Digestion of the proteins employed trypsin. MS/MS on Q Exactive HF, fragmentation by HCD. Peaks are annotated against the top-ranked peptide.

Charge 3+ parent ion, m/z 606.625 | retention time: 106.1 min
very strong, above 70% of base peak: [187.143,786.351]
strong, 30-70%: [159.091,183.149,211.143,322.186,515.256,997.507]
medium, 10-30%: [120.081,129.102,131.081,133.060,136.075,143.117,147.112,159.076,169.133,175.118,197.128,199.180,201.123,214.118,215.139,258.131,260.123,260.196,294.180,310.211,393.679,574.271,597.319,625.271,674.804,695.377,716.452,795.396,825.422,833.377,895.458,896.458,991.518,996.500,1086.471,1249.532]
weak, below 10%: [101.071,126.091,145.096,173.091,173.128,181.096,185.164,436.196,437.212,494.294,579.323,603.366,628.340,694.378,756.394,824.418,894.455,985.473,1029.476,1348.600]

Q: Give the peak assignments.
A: 175.12 is y1 +R, 322.19 is y2 +F, 437.21 is y3 +D, 574.27 is y4 +H, 786.35 is y6 +PD, 393.68 is y6²⁺, 1086.47 is y9 +GGW, 1249.53 is y10 +Y, 625.27 is y10²⁺, 1348.60 is y11 +V, 674.80 is y11²⁺, 159.08 is b2 +TG, 260.12 is b3 +T, 131.08 is a2, 310.21 is PLV internal, 120.08 is immonium F, 136.08 is immonium Y, 159.09 is immonium W

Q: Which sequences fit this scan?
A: TGTPLVYGGWPDHDFR
P(correct): 0.99

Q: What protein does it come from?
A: EP1-like glycoprotein 2 (At1g78830, Q9ZVA2, Arabidopsis thaliana), residues 213 to 228; it is shared, with other genes numbering 3.

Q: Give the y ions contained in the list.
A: y1, y2, y3, y4, y6, y9, y10 and y11.